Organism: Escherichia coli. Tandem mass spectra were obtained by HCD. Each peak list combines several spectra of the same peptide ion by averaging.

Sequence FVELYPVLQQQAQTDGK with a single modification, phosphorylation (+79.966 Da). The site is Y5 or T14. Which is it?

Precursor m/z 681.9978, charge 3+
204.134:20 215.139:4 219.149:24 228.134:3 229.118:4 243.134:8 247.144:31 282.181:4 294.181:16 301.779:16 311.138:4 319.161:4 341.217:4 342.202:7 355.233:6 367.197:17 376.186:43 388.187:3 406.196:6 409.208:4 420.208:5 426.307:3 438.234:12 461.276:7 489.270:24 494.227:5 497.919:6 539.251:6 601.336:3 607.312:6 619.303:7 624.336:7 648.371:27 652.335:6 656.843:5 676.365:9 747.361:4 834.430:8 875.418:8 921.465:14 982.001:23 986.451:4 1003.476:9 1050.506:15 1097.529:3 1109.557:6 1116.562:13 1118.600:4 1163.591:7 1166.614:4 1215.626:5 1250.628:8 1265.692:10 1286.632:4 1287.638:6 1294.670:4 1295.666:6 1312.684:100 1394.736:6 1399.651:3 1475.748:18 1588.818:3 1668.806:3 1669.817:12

Answer: Y5 (FVELY(+79.97)PVLQQQAQTDGK). A fit to y9 at 1003.476, y10 at 1116.562 and y12 at 1312.684 is obtained with Y5 and not with T14.

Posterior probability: 99%
Marked peaks:
  204.134 y2
  319.161 y3
  420.208 y4
  619.303 y6
  747.361 y7
  875.418 y8
  1003.476 y9
  1116.562 y10
  1215.626 y11
  1312.684 y12
  656.843 y12++
  1668.806 y14
  247.144 b2
  376.186 b3
  489.270 b4
  986.451 y9-NH3
  1294.670 y12-H2O
  1295.666 y12-NH3
  219.149 a2
  461.276 a4
  215.139 EL-CO internal
  229.118 VE internal
  243.134 EL internal
  341.217 VLQ internal
  342.202 VEL internal